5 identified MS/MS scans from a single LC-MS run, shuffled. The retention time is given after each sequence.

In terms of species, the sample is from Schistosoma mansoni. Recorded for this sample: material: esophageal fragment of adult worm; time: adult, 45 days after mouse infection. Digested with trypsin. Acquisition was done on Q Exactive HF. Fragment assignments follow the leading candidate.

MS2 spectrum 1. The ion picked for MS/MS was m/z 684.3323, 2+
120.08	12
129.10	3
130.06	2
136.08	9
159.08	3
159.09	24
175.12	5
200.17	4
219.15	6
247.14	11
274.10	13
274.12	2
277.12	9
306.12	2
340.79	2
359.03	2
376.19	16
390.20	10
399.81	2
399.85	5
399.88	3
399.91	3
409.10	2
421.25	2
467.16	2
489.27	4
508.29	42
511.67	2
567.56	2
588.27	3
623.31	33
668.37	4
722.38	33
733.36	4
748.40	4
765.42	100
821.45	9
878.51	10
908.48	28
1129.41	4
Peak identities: 175.12 y1 +R, 421.25 y3 +FV, 508.29 y4 +S, 623.31 y5 +N[Deamidated], 722.38 y6 +V, 821.45 y7 +V, 908.48 y8 +S, 159.08 b2 +TG, 274.10 b3 +D, 219.15 internal FV-CO, 247.14 internal FV, 274.12 internal WS, 120.08 Imm-F, 159.09 Imm-W
Call: TGDWSVVN[Deamidated]SFVR, probability 99%
Elution time: 59.1 minutes

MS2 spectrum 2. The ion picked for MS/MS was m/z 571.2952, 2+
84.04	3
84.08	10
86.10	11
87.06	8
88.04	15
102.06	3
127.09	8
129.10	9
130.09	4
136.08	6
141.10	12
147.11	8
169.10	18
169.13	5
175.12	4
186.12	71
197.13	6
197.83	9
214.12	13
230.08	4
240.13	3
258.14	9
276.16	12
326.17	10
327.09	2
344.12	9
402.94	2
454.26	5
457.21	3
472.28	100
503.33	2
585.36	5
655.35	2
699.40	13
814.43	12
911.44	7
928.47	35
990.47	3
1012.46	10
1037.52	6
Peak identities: 147.11 y1 +K, 276.16 y2 +E, 472.28 y4 +PV, 585.36 y5 +I, 699.40 y6 +N, 814.43 y7 +N[Deamidated], 928.47 y8 +N, 214.12 b2 +NV, 129.10 y1-H2O, 130.09 y1-NH3, 258.14 y2-H2O, 454.26 y4-H2O, 911.44 y8-NH3, 87.06 a1, 186.12 a2, 169.13 internal PV-CO, 197.13 internal PV, 230.08 internal NN[Deamidated], 326.17 internal PVE, 344.12 internal NN[Deamidated]N, 457.21 internal NN[Deamidated]NI, 84.04 Imm-E-H2O, 84.08 Imm-K-NH3, 86.10 Imm-L/I, 102.06 Imm-E
Call: NVNN[Deamidated]NIPVEK, probability 95%
Elution time: 29.6 minutes

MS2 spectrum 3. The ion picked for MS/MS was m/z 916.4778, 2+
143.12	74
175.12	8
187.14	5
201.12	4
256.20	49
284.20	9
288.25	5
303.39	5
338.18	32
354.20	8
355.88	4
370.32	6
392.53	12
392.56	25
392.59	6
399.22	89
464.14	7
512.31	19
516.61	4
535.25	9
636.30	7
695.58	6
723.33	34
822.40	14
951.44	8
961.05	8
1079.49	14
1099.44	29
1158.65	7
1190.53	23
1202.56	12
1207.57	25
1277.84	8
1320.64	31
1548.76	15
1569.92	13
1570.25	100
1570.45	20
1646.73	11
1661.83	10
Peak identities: 535.25 y4, 636.30 y5 +T, 723.33 y6 +S, 822.40 y7 +V, 951.44 y8 +E, 1079.49 y9 +Q, 1207.57 y10 +Q, 1320.64 y11 +I, 1548.76 y13 +DI, 1661.83 y14 +I, 284.20 b2 +[Carbamidomethyl]-LI, 399.22 b3 +D, 512.31 b4 +I, 1190.53 y10-NH3, 143.12 a1, 256.20 a2, 464.14 internal STC[Carbamidomethyl]D
Call: [Carbamidomethyl]-LIDIIQQEVSTC[Carbamidomethyl]DLK, probability 85%
Elution time: 69.2 minutes

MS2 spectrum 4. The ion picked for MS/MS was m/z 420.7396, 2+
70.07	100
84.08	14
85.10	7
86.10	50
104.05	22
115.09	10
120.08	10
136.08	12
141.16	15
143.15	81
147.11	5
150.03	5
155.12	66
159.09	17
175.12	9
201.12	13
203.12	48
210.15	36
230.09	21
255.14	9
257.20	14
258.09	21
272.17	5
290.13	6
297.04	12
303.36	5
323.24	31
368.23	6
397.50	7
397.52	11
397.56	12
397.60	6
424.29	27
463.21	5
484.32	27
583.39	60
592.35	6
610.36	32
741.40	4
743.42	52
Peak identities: 175.12 y1 +R, 272.17 y2 +P, 484.32 y4 +VL, 583.39 y5 +V, 743.42 y6 +C[Carbamidomethyl], 258.09 b2 +PC[Carbamidomethyl], 255.14 y2-NH3, 368.23 y3-NH3, 230.09 a2, 70.07 Imm-P, 86.10 Imm-L/I
Call: PC[Carbamidomethyl]VVLPR, probability 99%
Elution time: 46.5 minutes

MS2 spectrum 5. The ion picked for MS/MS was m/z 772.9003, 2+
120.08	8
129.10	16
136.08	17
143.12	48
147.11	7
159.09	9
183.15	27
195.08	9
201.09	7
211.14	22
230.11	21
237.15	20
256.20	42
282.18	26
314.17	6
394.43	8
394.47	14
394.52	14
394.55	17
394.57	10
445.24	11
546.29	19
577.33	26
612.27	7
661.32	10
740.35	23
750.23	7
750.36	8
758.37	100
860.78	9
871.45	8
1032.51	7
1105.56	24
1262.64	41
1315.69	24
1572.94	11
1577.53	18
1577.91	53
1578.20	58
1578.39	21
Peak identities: 147.11 y1 +K, 546.29 y5, 661.32 y6 +N[Deamidated], 758.37 y7 +P, 871.45 y8 +L, 1105.56 y10 +AY, 1315.69 y12 +PL, 230.11 b2 +TQ, 129.10 y1-H2O, 740.35 y7-H2O, 282.18 internal PLA, 445.24 internal PLAY, 612.27 internal PN[Deamidated]GIND, 136.08 Imm-Y
Call: TQPLAYLPN[Deamidated]GINDK, probability 99%
Elution time: 55.4 minutes